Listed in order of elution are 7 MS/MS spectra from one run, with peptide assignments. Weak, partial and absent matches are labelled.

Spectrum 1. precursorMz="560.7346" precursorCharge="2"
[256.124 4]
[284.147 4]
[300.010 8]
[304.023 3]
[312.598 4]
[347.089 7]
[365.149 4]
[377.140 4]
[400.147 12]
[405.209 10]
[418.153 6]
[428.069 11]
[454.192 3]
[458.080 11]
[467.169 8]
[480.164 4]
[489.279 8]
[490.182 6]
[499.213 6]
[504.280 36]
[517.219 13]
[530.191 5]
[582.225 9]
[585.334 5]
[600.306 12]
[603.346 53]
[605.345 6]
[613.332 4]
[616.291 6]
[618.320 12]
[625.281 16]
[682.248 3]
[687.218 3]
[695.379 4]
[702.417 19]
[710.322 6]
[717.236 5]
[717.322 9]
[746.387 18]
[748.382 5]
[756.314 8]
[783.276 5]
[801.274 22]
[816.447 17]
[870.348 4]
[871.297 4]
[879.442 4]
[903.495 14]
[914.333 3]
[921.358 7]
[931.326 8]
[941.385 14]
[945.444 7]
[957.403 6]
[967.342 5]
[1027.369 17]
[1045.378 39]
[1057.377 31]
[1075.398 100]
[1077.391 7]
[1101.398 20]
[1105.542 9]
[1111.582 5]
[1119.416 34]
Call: YSNMGEYKE
ID confidence: 0.90
PTMs: none
From protein: Acetyl-coenzyme A carboxylase carboxyl transferase subunit alpha (accA, A5FNY7)
Labelled peaks: 365.149 -> b(3), 625.281 -> y(5), 682.248 -> b(6), 756.314 -> y(6), 957.403 -> y(8)
Likely co-fragmented peptide: ESSNVVVTER (2+, m/z 560.29): 405.209 -> y(3), 418.153 -> b(4), 504.280 -> y(4), 603.346 -> y(5), 616.291 -> b(6), 702.417 -> y(6), 945.444 -> b(9)

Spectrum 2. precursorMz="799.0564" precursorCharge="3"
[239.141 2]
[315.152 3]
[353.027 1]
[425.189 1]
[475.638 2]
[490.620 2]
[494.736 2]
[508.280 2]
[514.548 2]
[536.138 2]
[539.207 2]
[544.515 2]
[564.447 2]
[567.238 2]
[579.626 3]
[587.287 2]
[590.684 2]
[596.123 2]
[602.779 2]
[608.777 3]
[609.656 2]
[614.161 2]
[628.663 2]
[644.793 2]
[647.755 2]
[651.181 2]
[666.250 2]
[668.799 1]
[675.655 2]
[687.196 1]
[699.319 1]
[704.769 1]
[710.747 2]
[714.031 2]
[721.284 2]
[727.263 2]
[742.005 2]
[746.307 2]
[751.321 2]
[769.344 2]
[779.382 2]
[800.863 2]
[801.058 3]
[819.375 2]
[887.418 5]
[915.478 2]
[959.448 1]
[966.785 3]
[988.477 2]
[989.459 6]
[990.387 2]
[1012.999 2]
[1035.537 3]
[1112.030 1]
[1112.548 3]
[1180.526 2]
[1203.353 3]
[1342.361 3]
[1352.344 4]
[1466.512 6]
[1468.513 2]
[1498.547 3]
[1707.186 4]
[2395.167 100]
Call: TASIYKEEEKLDTPGQQGGGMR
ID confidence: 0.60
Labelled peaks: 494.736 -> y(10)^2, 887.418 -> y(9), 988.477 -> y(10), 1112.030 -> y(20)^2, 2395.167 -> precursor

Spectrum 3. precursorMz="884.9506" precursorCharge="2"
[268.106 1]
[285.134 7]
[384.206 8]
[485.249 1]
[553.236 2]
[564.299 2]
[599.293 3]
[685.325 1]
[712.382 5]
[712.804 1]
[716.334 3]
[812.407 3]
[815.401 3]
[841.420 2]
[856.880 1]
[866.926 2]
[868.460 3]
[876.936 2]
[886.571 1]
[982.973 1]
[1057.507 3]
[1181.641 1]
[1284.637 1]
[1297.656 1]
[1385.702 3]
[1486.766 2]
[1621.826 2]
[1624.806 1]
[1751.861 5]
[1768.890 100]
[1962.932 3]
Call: FHVTNIELVQDYYK
ID confidence: 0.99
PTMs: none
From protein: KDO2-lipid IV(A) lauroyltransferase (SAMN05444388_11431, A0A1M5UKN0)
Labelled peaks: 285.134 -> b(2), 384.206 -> b(3), 485.249 -> b(4), 599.293 -> b(5), 712.382 -> b(6), 716.334 -> y(5), 815.401 -> y(6), 841.420 -> b(7), 1057.507 -> y(8), 1181.641 -> b(10), 1284.637 -> y(10), 1385.702 -> y(11), 1621.826 -> y(13), 1768.890 -> precursor

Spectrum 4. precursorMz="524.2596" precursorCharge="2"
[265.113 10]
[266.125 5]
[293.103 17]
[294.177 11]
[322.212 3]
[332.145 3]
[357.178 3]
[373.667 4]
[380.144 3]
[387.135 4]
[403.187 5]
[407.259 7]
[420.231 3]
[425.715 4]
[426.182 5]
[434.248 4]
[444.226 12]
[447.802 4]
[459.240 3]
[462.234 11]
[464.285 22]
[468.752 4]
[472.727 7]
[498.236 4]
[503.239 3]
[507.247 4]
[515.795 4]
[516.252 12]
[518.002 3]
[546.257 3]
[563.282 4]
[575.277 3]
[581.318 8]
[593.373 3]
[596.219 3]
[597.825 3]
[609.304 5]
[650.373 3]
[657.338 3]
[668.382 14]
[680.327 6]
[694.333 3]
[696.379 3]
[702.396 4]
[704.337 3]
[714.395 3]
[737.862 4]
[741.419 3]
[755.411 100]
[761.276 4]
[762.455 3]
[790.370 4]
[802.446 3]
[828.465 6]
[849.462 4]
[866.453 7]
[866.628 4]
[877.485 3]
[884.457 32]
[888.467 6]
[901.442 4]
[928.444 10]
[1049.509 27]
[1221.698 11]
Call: YESGFGLFK
ID confidence: 0.99
PTMs: none
From protein: Amino acid/polyamine/organocation transporter, APC superfamily (SAMN05444388_106132, A0A1M5Q162)
Labelled peaks: 265.113 -> a(2), 294.177 -> y(2), 380.144 -> b(3), 407.259 -> y(3), 464.285 -> y(4), 668.382 -> y(6), 755.411 -> y(7), 866.453 -> y(8)-H2O, 884.457 -> y(8)

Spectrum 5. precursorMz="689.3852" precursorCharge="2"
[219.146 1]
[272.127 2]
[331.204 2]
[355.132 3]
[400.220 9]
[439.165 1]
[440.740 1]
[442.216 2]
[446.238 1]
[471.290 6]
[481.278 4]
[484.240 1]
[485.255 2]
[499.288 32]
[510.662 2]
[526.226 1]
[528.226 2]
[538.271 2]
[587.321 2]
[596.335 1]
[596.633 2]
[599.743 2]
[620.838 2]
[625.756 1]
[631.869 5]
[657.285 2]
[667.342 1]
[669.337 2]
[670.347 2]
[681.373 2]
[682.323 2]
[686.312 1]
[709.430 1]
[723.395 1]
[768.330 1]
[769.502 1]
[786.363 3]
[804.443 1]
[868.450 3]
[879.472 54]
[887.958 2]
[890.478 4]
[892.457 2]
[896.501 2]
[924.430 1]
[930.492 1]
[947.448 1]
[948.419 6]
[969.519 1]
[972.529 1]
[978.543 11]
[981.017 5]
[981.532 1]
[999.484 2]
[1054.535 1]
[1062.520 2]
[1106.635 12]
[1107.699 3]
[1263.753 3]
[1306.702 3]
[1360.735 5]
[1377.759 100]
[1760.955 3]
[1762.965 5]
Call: DGVKVPISMIYR
ID confidence: 0.99
PTMs: none
From protein: Proline-specific endopeptidase (SAMN05444388_105301, A0A1M5PAN3)
Labelled peaks: 272.127 -> b(3), 400.220 -> b(4), 471.290 -> a(5), 481.278 -> b(5)-H2O, 499.288 -> b(5), 596.335 -> b(6), 631.869 -> y(11)^2, 669.337 -> y(5), 709.430 -> b(7), 879.472 -> y(7), 978.543 -> y(8), 1106.635 -> y(9), 1377.759 -> precursor

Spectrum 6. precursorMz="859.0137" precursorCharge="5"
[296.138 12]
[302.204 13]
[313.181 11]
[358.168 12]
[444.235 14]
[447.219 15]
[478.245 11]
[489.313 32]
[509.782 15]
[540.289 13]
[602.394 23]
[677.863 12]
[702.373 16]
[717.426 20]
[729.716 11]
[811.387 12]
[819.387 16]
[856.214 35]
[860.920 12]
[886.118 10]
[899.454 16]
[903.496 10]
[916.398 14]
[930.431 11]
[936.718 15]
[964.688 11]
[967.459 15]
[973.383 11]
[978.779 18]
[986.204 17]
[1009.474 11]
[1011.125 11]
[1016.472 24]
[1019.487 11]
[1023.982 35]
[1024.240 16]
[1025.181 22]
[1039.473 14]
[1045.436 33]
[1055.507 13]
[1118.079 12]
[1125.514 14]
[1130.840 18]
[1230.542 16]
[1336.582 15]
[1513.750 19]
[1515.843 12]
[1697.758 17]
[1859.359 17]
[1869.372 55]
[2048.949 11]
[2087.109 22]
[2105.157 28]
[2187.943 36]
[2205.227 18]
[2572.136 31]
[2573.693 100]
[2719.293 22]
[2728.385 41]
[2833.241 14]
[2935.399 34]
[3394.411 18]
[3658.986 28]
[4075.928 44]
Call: VVNDKPDFEC(+57.02)MVEGHTDDVPYKSNGVILDNWDLSVKR
ID confidence: 0.60
Labelled peaks: 313.181 -> b(3), 358.168 -> int NDK, 489.313 -> y(4), 602.394 -> y(5), 717.426 -> y(6), 819.387 -> y(35)^5, 903.496 -> y(7), 1230.542 -> b(32)^3, 1859.359 -> y(32)-H2O^2, 2087.109 -> y(18)-NH3, 2187.943 -> b(19), 2728.385 -> y(24), 4075.928 -> y(35)-NH3

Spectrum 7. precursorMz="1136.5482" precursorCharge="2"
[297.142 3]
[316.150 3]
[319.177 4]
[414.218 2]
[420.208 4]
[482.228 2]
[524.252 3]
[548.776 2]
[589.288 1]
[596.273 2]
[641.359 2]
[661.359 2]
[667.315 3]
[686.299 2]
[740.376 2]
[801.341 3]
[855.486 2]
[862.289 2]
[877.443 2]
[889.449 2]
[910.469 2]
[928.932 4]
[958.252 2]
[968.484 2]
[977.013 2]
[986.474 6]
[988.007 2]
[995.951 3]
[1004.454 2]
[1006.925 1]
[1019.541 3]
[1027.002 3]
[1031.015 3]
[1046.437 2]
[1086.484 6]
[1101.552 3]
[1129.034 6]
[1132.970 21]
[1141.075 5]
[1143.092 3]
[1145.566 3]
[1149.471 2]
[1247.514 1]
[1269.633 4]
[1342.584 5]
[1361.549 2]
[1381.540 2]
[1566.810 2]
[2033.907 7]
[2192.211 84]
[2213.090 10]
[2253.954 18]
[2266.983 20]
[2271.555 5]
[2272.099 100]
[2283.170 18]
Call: QWVQFENAPQTYLANYSGR
ID confidence: 0.90
PTMs: none
From protein: Protein involved in gliding motility SprD (SAMN05444388_108159, A0A1M5RII7)
Labelled peaks: 319.177 -> y(3), 414.218 -> b(3), 482.228 -> y(4), 524.252 -> b(4)-H2O, 596.273 -> y(5), 667.315 -> y(6), 801.341 -> b(6)-NH3, 1269.633 -> y(11), 2272.099 -> precursor

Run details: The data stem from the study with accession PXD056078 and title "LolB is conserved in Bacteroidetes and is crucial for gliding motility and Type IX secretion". The analysed material came from Flavobacterium johnsoniae. The sample was digested using trypsin. These spectra were measured on timsTOF Pro.